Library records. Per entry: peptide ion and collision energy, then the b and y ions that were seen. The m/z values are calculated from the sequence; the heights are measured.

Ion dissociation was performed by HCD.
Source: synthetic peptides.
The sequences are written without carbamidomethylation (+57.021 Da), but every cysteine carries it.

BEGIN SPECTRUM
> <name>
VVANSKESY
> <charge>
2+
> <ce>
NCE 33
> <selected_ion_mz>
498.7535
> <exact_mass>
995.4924
mass       rel. int.  Annotation
182.081    19         y1
199.144    71         b2
269.113    8          y2
270.181    7          b3
449.219    2          y8^2
526.251    18         y4
613.283    30         y5
727.326    30         y6
798.363    100        y7
815.426    3          b8
897.431    17         y8
END SPECTRUM

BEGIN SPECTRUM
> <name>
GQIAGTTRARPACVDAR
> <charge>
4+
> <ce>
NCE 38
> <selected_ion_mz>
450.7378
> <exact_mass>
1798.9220
mass       rel. int.  Annotation
175.119    19         y1
186.087    26         b2
246.156    100        y2
299.171    1          b3
361.183    3          y3
394.690    1          y7^2
460.251    3          y4
477.581    8          y13^3
501.260    29         y14^3
508.259    4          y9^2
538.955    17         y15^3
620.282    6          y5
629.325    18         b7
691.319    2          y6
788.372    9          y7
END SPECTRUM

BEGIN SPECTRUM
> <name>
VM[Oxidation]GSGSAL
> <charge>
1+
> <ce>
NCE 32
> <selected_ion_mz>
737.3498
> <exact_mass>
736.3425
mass       rel. int.  Annotation
203.139    18         y2
247.111    100        b2
290.171    7          y3
304.133    57         b3
347.193    9          y4
391.165    57         b4
434.225    13         y5
448.186    17         b5
491.246    55         y6
535.218    20         b6
606.255    20         b7
638.281    25         y7
END SPECTRUM